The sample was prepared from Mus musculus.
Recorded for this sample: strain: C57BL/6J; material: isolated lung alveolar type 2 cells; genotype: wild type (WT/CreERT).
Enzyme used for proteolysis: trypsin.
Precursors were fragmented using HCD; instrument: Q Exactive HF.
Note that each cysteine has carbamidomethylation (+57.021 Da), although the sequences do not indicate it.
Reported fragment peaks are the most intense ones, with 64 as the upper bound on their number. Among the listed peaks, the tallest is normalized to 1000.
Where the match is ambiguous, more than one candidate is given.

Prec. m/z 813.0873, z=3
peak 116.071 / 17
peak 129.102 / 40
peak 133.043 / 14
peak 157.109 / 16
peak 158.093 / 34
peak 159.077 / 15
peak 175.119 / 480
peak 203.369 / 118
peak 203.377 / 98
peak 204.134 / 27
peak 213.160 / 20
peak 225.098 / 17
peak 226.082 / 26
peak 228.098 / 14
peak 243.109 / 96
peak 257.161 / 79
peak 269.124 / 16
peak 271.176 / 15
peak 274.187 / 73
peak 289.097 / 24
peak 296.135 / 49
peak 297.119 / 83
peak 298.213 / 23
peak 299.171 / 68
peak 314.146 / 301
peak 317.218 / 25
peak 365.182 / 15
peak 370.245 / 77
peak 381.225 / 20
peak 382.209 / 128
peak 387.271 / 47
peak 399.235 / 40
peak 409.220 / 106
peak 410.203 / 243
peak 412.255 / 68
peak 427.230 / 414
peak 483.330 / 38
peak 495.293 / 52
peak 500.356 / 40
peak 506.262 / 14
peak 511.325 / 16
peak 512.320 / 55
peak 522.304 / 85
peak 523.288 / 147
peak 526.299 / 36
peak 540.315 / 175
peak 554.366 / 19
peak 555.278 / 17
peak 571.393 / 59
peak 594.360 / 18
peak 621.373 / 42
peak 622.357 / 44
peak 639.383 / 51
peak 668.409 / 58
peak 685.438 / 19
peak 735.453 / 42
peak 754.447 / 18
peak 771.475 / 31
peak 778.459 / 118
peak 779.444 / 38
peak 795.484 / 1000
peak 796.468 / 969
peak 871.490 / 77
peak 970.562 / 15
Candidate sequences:
1. ASSTCQLTFENVKVPETNILGK as its M+1 isotope (about even, 45%)
2. ASSTCQLTFEN(deam)VKVPETNILGK (less likely, 5%)
3. other (about even, 50%)
A deamidated peptide is hard to tell from a heavier isotope of the unmodified one.
Measured neutral mass: 2436.240 Da (M+1 peak)
Matched peaks for the leading candidate:
871.490,y8
129.102,y1-H2O
204.134,y2
317.218,y3
970.562,y9
159.077,b2
133.043,imm(C(cam))
228.098,b3-H2O